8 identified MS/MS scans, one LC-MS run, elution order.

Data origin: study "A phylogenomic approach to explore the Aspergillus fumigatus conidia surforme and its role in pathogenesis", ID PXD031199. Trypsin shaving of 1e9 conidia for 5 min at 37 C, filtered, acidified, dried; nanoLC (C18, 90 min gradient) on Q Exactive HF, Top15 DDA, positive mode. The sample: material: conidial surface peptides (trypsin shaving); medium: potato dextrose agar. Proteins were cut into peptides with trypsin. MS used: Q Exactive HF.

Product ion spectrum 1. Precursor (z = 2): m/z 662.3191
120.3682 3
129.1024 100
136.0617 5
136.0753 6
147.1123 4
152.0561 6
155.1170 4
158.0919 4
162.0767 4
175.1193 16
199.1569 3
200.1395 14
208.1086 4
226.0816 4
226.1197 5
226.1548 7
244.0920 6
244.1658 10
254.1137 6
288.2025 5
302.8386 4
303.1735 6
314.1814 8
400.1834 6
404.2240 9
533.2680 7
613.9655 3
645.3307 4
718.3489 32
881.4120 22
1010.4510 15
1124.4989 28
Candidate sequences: {"AKNEYGQETGAR": "almost certain"}
Intensity explained: 49%; Stretches of unproven order: A1-K2, G6-Q7, G10-A11
Fragment annotation:
136.0753 immonium Y
158.0919 y1-NH3
175.1193 y1
200.1395 b2
226.0816 int NE-H2O
244.0920 int NE
303.1735 y3
314.1814 b3
404.2240 y4
533.2680 y5
718.3489 y7
881.4120 y8
1010.4510 y9
1124.4989 y10

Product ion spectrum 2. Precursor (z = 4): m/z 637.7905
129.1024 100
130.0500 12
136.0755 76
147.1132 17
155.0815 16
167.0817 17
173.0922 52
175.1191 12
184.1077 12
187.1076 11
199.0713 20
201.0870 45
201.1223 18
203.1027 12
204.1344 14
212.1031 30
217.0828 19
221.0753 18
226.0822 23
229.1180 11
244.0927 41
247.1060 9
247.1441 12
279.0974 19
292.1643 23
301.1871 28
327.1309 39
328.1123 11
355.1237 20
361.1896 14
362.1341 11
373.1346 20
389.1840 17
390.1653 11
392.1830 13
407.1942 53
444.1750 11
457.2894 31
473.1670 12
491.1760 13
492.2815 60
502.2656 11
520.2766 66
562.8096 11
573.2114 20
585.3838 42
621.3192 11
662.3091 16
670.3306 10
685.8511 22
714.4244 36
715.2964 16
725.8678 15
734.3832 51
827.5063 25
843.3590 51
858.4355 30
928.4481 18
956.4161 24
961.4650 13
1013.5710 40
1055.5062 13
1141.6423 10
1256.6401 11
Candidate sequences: {"AEENEYDTEPNDQGEIEKRPGK": "almost certain"}
Intensity explained: 48%; Stretches of unproven order: A1-E2, E3-N4, Y6-E9, G14-E15
Fragment annotation:
129.1024 y1-H2O
136.0755 immonium Y
147.1132 y1
173.0922 a2
187.1076 y2-NH3
201.0870 b2
204.1344 y2
301.1871 y3
327.1309 int PND
355.1237 int EEN-H2O
373.1346 int EEN
444.1750 b4
457.2894 y4
562.8096 y10-NH3 2+
573.2114 b5
585.3838 y5
685.8511 y12 2+
714.4244 y6
725.8678 y13-NH3 2+
734.3832 y13 2+
827.5063 y7
1013.5710 y9
1141.6423 y10
1256.6401 y11

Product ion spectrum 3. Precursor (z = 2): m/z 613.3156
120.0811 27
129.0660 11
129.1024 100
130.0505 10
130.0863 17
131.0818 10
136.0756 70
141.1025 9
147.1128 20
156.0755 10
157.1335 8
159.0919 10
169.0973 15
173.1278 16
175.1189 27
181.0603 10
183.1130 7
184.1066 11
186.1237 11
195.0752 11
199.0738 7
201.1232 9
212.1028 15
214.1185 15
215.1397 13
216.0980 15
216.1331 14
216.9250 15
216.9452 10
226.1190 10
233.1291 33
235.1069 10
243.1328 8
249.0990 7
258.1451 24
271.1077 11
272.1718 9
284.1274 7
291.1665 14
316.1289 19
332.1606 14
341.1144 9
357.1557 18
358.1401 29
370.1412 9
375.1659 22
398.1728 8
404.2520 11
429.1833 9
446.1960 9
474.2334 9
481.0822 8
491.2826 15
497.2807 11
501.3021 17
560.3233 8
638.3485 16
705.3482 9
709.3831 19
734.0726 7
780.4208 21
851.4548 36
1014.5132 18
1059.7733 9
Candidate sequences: {"NPYAAAFSKEK": "almost certain"}
Intensity explained: 57%; Stretches of unproven order: N1-P2, K9-E10
Fragment annotation:
120.0811 immonium F
129.1024 y1-H2O
130.0863 y1-NH3
136.0756 immonium Y
147.1128 y1
184.1066 a2
195.0752 b2-NH3
212.1028 b2
214.1185 int AAA
216.1331 int SK
235.1069 int YA
258.1451 y2-H2O
332.1606 int PYA
357.1557 b3-H2O
358.1401 b3-NH3
375.1659 b3
404.2520 y3
429.1833 b4-NH3
446.1960 b4
474.2334 int PYAAA
491.2826 y4
638.3485 y5
709.3831 y6
780.4208 y7
851.4548 y8
1014.5132 y9

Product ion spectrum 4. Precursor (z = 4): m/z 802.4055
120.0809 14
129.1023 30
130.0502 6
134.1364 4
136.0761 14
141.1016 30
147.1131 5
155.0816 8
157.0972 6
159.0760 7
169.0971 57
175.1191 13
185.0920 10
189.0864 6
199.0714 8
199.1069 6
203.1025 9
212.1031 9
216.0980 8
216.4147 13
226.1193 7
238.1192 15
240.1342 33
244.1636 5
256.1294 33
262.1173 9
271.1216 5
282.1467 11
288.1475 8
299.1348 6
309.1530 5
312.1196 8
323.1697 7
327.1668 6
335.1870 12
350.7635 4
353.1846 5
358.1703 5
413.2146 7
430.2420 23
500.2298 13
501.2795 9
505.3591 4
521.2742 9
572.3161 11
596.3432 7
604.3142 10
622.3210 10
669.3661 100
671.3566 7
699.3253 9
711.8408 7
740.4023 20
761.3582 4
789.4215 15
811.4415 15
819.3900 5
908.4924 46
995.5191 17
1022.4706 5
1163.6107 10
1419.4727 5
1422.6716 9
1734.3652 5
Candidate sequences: {"MRPDQAPAKEPSNPPSPAATPASPAAPAAPASR": "highly likely"}
Intensity explained: 70%; Stretches of unproven order: M1-R2, P3-D4, Q5-A6, P7-K9, E10-N13, P14-T20, P21-S23, P30-S32
Fragment annotation:
141.1016 int AP-CO
157.0972 int PS-CO
159.0760 int AS
169.0971 int AP
175.1191 y1
185.0920 int PS
199.1069 int TP
212.1031 int NP
238.1192 int SPA-H2O
240.1342 int APA
256.1294 int SPA
271.1216 b2-NH3
282.1467 int PPS
288.1475 b2
299.1348 int PSN
309.1530 int NPP
327.1668 int SPAA
335.1870 y7 2+
353.1846 int PSPA
413.2146 y4-NH3
430.2420 y4
500.2298 b4
501.2795 y5
521.2742 int PPSPAA
572.3161 y6
669.3661 y7
699.3253 b6
711.8408 b13 2+
740.4023 y8
811.4415 y9
908.4924 y10
995.5191 b9
1163.6107 y13
1422.6716 b13

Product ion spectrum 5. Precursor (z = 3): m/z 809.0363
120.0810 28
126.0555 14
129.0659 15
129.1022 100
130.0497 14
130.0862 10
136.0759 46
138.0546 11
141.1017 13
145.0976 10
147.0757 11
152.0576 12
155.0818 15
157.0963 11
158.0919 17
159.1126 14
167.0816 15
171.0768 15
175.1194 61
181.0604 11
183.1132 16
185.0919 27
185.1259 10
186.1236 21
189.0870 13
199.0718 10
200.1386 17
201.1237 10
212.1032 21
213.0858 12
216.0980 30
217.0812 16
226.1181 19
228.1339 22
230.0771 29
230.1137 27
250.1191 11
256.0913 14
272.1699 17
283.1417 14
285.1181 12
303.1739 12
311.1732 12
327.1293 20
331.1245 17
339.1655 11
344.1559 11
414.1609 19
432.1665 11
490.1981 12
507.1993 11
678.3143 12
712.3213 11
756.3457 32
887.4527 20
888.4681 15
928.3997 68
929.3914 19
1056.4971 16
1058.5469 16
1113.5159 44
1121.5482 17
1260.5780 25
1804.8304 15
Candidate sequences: {"GGDTTQVQTNYFGKGDTTTYDR": "highly likely"}
Intensity explained: 35%; Stretches of unproven order: G1-D3, Q6-N10, G15-D16, T17-D21
Fragment annotation:
120.0810 immonium F
136.0759 immonium Y
158.0919 y1-NH3
175.1194 y1
230.0771 b3
331.1245 b4
344.1559 int QTN
414.1609 b5-H2O
432.1665 b5
712.3213 y12 2+
756.3457 y6
928.3997 y8
1056.4971 y9
1113.5159 y10
1260.5780 y11

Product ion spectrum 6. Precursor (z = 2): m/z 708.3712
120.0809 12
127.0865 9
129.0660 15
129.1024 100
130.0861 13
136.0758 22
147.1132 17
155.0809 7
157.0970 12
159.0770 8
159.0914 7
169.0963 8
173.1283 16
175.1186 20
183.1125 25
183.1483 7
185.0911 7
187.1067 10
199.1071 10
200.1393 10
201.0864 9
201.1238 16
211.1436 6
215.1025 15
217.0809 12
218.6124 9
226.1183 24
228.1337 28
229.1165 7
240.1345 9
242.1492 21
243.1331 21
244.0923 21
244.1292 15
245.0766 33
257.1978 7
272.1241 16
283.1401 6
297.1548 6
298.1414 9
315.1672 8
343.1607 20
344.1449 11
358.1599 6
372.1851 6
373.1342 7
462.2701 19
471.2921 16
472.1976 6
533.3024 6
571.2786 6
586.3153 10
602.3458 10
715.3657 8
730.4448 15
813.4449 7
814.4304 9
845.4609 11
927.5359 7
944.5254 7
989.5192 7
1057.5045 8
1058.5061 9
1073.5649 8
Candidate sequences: {"GADVEVRLHYEK": "highly likely"}
Intensity explained: 30%; Stretches of unproven order: G1-A2, R7-E11
Fragment annotation:
129.0660 b2
129.1024 y1-H2O
130.0861 y1-NH3
136.0758 immonium Y
147.1132 y1
244.0923 b3
315.1672 a4
343.1607 b4
472.1976 b5
571.2786 b6
845.4609 y6
944.5254 y7
1073.5649 y8

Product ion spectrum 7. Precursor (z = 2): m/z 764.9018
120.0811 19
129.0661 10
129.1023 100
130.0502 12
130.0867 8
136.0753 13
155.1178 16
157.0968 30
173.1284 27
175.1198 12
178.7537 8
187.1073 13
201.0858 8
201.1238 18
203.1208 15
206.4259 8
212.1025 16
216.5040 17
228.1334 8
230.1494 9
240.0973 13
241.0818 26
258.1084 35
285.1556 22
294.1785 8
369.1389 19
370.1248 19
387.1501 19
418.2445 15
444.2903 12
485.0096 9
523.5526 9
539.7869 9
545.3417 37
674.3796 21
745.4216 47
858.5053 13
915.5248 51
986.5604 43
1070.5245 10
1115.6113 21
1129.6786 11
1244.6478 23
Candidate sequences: {"GVQEEAGLAETGRVL": "almost certain"}
Intensity explained: 62%; Stretches of unproven order: G1-V2, G12-L15
Fragment annotation:
129.0661 int AG
129.1023 a2
157.0968 b2
201.0858 int EA
228.1334 int VQ
240.0973 int QE-H2O
258.1084 int QE
285.1556 b3
369.1389 int QEE-H2O
387.1501 int QEE
444.2903 y4
545.3417 y5
674.3796 y6
745.4216 y7
858.5053 y8
915.5248 y9
986.5604 y10
1115.6113 y11
1244.6478 y12

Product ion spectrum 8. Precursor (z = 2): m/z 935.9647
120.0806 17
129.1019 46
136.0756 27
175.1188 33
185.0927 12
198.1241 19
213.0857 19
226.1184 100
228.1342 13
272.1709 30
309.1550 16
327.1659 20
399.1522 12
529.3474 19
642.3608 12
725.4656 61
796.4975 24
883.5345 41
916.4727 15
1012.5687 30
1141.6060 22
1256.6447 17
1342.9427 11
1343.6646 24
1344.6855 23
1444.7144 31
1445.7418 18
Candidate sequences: {"EAPQTSDEESAPVAGLLR selected as M+1": "almost certain"}
Intensity explained: 66%; Stretches of unproven order: E1-Q4, P12-V13, A14-L17
Fragment annotation:
175.1188 y1
198.1241 int PQ-CO
226.1184 int PQ
228.1342 int VAG
309.1550 int PQT-H2O
327.1659 int PQT
529.3474 y5
725.4656 y7
796.4975 y8
883.5345 y9
1012.5687 y10
1141.6060 y11
1256.6447 y12
1343.6646 y13
1444.7144 y14